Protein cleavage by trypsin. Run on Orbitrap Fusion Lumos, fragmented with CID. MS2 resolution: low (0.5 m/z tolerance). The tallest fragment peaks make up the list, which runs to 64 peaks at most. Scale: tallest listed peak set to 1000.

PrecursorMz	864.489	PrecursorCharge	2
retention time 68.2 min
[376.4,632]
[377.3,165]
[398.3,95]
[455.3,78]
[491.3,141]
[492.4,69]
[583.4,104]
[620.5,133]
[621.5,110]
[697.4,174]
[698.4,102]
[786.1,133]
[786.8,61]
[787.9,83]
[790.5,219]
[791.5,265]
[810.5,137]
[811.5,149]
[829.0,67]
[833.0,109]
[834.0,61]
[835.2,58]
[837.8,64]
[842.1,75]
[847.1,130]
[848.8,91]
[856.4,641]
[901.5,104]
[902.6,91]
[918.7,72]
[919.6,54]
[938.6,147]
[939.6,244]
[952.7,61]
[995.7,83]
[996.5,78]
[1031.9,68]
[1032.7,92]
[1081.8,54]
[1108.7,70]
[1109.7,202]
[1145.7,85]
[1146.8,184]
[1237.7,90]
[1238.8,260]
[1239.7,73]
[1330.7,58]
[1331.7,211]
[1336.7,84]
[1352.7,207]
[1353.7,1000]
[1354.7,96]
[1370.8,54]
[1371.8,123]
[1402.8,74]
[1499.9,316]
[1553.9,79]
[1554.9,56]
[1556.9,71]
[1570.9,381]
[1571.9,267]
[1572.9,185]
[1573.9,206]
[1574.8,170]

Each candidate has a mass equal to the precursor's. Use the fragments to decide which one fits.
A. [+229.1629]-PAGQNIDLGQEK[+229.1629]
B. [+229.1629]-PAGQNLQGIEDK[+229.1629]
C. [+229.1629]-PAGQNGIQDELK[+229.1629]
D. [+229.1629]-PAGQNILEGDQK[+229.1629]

Answer: B
Looking at matched b and y ions, we get 11 for A, 18 for B, 11 for C and 12 for D.

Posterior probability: 0.99
Ions assigned:
y1	376.4
y1 M+1	377.3
b2	398.3
b3	455.3
y2	491.3
b4	583.4
y3	620.5
b5	697.4
b5 M+1	698.4
y5	790.5
b6	810.5
parent-NH3 2+	856.4
y6-NH3	901.5
y6	918.7
y6 M+1	919.6
b7	938.6
b8	995.7
b9	1108.7
y8	1145.7
b10	1237.7
y10	1330.7
b11	1352.7